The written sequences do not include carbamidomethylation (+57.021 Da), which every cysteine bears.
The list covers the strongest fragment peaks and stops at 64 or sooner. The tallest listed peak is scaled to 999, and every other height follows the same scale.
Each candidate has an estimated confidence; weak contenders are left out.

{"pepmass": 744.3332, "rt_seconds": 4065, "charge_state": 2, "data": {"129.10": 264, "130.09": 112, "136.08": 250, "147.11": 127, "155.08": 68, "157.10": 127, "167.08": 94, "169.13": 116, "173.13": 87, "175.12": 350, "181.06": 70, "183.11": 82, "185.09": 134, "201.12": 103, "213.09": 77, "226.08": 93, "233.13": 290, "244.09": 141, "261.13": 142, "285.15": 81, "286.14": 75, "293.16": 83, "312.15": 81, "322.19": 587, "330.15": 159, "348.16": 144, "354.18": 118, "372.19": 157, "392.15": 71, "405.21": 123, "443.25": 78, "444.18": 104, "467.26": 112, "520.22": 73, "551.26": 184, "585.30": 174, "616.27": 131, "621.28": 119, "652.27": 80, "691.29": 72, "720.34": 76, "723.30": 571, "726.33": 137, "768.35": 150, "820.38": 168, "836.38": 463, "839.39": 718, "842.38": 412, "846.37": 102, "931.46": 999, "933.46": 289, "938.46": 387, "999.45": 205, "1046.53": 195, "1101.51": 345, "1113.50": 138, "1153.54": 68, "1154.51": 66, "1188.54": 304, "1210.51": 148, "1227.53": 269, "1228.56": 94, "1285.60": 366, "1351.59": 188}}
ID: M[+15.9949]LNNYIGDNDFR
Est. probability: 0.99
Other candidates: none close
Calculated mass: 1486.6511 Da
Mass error: +0.5 ppm
Share of listed intensity explained: 30%
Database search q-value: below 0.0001
Protein match: Aminopeptidase (g.39303, A0A1B6FHQ9)
Residues: 496-507
Assignments:
m/z 136.08: Imm-Y
m/z 175.12: y1
m/z 233.13: a2
m/z 261.13: b2
m/z 322.19: y2
m/z 392.15: internal-NNY
m/z 551.26: y4
m/z 652.27: b5
m/z 723.30: y6
m/z 836.38: y7
m/z 999.45: y8
m/z 1113.50: y9
m/z 1210.51: y10-NH3
m/z 1227.53: y10

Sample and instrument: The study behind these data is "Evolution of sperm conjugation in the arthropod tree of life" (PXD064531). Experimental condition: organism: Cuerna striata; material: spermatostyles (pooled from several males); extract: SDS-PAGE gel slice, in-gel tryptic digest; fraction: gel slice 2. Protease used: trypsin. The instrument used was Orbitrap Fusion Lumos.